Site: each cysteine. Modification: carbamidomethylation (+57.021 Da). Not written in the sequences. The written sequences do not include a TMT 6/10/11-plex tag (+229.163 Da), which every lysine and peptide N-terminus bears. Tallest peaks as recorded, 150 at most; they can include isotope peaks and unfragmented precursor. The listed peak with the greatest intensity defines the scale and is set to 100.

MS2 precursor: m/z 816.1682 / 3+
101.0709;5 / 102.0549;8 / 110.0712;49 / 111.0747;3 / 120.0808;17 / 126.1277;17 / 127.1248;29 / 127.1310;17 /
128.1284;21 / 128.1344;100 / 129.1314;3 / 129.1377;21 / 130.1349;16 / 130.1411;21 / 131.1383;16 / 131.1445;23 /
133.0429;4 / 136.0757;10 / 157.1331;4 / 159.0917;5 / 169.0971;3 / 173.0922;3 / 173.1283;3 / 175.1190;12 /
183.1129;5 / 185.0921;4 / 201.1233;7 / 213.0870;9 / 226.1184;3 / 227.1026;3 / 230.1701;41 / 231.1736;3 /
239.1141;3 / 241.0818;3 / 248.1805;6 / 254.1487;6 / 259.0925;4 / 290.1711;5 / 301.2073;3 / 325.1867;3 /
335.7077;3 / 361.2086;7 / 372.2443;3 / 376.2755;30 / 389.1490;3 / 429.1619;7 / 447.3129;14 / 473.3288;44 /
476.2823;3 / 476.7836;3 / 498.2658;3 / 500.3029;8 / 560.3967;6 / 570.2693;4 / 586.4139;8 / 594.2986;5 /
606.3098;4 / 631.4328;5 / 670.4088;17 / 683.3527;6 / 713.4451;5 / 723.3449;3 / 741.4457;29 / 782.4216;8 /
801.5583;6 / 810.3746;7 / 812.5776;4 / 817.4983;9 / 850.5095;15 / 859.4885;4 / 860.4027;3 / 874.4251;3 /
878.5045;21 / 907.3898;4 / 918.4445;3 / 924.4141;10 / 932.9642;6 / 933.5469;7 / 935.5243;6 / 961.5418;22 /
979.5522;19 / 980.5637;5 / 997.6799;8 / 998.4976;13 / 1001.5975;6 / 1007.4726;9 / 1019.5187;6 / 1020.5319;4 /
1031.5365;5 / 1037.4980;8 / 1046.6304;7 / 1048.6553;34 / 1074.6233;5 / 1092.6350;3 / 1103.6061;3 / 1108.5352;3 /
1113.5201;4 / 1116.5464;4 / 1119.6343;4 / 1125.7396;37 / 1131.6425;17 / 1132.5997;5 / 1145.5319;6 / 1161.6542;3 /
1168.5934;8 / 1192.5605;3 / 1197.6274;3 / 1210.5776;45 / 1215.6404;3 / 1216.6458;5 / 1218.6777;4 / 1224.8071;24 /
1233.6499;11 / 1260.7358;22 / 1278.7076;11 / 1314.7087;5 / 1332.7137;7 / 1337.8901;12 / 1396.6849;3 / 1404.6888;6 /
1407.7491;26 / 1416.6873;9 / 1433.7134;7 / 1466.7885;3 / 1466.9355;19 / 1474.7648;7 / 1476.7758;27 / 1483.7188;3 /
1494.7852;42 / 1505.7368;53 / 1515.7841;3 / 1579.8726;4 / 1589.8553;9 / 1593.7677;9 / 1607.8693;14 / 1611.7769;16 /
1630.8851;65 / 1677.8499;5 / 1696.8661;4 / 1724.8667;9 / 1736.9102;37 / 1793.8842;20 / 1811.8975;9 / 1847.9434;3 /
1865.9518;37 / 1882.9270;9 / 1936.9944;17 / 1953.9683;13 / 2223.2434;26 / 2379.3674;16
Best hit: KLTPVQVLEYGEAIAK, probability 90%
Explained intensity: 29%
Cleavages seen: 10 of 15
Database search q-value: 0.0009
Precursor neutral mass: 2445.483 Da
Peaks accounted for:
m/z 101.0709: Q immonium
m/z 102.0549: E immonium
m/z 126.1277: tag reporter
m/z 127.1248: tag reporter
m/z 127.1310: tag reporter
m/z 128.1284: tag reporter
m/z 128.1344: tag reporter
m/z 129.1314: tag reporter
m/z 129.1377: tag reporter
m/z 130.1349: tag reporter
m/z 130.1411: tag reporter
m/z 131.1383: tag reporter
m/z 131.1445: tag reporter
m/z 136.0757: Y immonium
m/z 230.1701: cleaved tag
m/z 231.1736: cleaved tag 13C
m/z 376.2755: y1
m/z 447.3129: y2
m/z 560.3967: y3
m/z 631.4328: y4
m/z 801.5583: b3
m/z 997.6799: b5
m/z 1125.7396: b6
m/z 1224.8071: b7
m/z 1337.8901: b8
m/z 1466.9355: b9

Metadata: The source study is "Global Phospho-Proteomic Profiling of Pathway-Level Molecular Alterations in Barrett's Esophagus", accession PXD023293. The sample under study is from Homo sapiens. Experimental condition: material: esophageal biopsy; multiplexed: Barrett's esophagus, paired adjacent normal and non-Barrett's control biopsies. Cleavage enzyme: trypsin. Run on Q Exactive HF-X. Multiply charged fragments may be listed at their singly charged m/z, since the data were charge-deconvoluted.